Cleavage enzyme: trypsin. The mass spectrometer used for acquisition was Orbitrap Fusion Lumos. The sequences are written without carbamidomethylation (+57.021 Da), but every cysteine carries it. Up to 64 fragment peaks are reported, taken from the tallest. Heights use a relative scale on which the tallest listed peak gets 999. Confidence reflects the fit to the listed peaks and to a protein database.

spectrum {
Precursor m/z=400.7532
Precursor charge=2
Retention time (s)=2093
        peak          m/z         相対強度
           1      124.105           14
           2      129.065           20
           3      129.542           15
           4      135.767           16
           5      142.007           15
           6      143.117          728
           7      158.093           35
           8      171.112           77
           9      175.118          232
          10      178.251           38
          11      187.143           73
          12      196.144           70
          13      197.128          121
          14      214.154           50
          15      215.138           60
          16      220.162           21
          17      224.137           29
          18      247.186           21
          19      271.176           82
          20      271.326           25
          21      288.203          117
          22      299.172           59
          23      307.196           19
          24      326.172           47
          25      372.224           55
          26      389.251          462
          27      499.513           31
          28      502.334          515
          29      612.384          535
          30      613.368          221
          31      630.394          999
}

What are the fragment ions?
mz,ion
175.118,y1+
288.203,y2+
389.251,y3+
502.334,y4+
630.394,y5+
171.112,b2+
299.172,b3+
158.093,y1-NH3+
372.224,y3-NH3+
612.384,y5-H2O+
613.368,y5-NH3+
143.117,a2+
271.176,a3+
187.143,int. IT-CO
197.128,int. IT-H2O
215.138,int. IT

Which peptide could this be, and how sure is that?
GIQITLR
Assignment confidence: 99%
Alternatives: nothing close

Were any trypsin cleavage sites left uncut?
There are none.

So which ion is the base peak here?
Assignment for m/z 630.394: y5+, i.e. the last 5 residues (QITLR), charge 1+.

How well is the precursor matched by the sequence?
The mass error is +0.3 ppm, as the calculated m/z is 400.7531.

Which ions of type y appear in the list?
y1, y2, y3, y4 and y5.